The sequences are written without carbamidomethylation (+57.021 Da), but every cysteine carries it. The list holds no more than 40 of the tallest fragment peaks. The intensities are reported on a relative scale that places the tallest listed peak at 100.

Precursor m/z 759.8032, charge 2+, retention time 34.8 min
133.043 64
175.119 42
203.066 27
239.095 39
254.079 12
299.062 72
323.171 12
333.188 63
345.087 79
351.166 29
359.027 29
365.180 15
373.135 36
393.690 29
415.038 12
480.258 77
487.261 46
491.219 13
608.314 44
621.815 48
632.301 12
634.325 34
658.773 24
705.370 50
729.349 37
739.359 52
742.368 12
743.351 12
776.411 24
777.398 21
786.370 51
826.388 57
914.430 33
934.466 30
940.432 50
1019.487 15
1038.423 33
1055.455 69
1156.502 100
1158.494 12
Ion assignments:
175.12  y1
333.19  y3
480.26  y4
608.31  y5
739.36  y6
826.39  y7
940.43  y8
1055.46  y9
1156.50  y10
658.77  y11²⁺
203.07  b2
1038.42  y9-NH3
345.09  b3-H2O
133.04  imm. C(cam)
Sequences that fit:
1. DSCTDNSMQFGTR [0.99]
Modified residues: only the fixed ones
Chemical formula: C58H91N19O25S2
Calculated mass: 1517.5875 Da
Cleavages seen: 10 of 12
Organism: Homo sapiens
Measured neutral mass: 1517.592 Da
Order not shown by the fragments: D1-S2, G11-T12

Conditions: Sample from Homo sapiens. Experimental condition: strain: U2OS; treatment: hydroxyurea; time: 2 h; extract: His10-SUMO-2 conjugate purification (denaturing). Protein digestion was performed with trypsin. The data were collected using HCD fragmentation.